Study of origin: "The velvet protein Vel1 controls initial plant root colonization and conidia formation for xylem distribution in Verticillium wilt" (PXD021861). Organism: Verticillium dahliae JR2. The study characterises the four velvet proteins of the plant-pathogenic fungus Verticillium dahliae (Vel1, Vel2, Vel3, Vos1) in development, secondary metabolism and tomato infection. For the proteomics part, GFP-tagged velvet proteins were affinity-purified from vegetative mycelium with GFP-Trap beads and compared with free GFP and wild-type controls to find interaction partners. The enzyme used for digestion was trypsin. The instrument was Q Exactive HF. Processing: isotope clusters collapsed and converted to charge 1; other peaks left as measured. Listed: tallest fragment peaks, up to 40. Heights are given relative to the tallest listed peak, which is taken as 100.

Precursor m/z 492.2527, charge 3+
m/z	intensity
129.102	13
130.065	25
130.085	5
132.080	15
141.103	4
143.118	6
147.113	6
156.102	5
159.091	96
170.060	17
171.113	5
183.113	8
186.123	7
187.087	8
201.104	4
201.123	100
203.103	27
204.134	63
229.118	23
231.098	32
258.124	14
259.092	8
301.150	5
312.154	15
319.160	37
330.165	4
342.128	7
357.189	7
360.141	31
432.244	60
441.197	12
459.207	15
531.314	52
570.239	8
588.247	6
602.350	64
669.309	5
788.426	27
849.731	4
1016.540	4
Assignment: DLTEEVWAVLDGK
Certainty: high, 99%
Modified residues: none; Formula: C66H103N15O23; Precursor mass error: +0.8 ppm; Bond coverage: 11 of 12; Order not shown by the fragments: D1-L2
Matched peaks:
  147.11 y1
  204.13 y2
  319.16 y3
  432.24 y4
  531.31 y5
  602.35 y6
  788.43 y7
  1016.54 y9
  229.12 b2
  330.17 b3
  459.21 b4
  588.25 b5
  129.10 y1-18
  130.09 y1-17
  186.12 y2-18
  301.15 y3-18
  312.15 b3-18
  441.20 b4-18
  570.24 b5-18
  669.31 b6-18
  201.12 a2
  143.12 internal AV-28
  171.11 internal AV
  203.10 internal TE-28
  231.10 internal TE
  258.12 internal WA
  259.09 internal EE
  342.13 internal TEE-18
  357.19 internal VWA
  360.14 internal TEE
  159.09 W immonium